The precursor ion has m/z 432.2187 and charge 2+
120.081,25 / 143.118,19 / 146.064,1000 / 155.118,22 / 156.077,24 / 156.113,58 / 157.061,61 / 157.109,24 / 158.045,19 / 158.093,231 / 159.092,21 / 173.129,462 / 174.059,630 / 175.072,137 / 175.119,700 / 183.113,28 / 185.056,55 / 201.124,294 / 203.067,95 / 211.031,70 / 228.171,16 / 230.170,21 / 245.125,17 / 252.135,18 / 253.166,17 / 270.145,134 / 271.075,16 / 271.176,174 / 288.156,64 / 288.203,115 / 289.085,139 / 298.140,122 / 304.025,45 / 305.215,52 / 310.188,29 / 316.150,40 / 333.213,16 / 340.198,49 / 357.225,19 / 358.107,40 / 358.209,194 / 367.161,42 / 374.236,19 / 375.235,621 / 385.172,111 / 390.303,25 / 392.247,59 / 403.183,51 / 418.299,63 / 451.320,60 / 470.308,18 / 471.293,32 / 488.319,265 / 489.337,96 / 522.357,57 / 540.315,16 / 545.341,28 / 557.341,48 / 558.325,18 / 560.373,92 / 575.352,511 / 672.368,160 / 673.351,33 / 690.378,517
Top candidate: [Acetyl]-MDSISLR, probability 0.99
PTMs: acetylation on the N-terminus
Calculated monoisotopic mass: 862.4219 Da
Error: +1.1 ppm
Protein's organism: Rattus norvegicus
Residues the ladder does not order: none
Fragment ions:
mz,ion
146.064,a1+
157.109,y1-H2O+
158.093,y1-NH3+
173.129,int. SI-CO
174.059,b1+
175.072,int. DS-CO
175.119,y1+
183.113,int. SI-H2O
185.056,int. DS-H2O
201.124,int. SI
203.067,int. DS
270.145,int. SIS-H2O
271.075,b2-H2O+
271.176,y2-NH3+
288.156,int. SIS
288.203,y2+
289.085,b2+
298.140,int. DSI-H2O
316.150,int. DSI
357.225,y3-H2O+
358.107,b3-H2O+
358.209,y3-NH3+
375.235,y3+
403.183,int. DSIS
470.308,y4-H2O+
471.293,y4-NH3+
488.319,y4+
557.341,y5-H2O+
558.325,y5-NH3+
575.352,y5+
672.368,y6-H2O+
673.351,y6-NH3+
690.378,y6+

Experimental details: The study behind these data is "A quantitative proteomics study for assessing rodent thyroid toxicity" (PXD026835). Sample species: Rattus norvegicus. Recorded for this sample: strain: Wistar (RjHan:WI), male; material: liver; fraction: 1. Digestion of the proteins employed trypsin. Note that the data were acquired on Q Exactive HF with HCD fragmentation.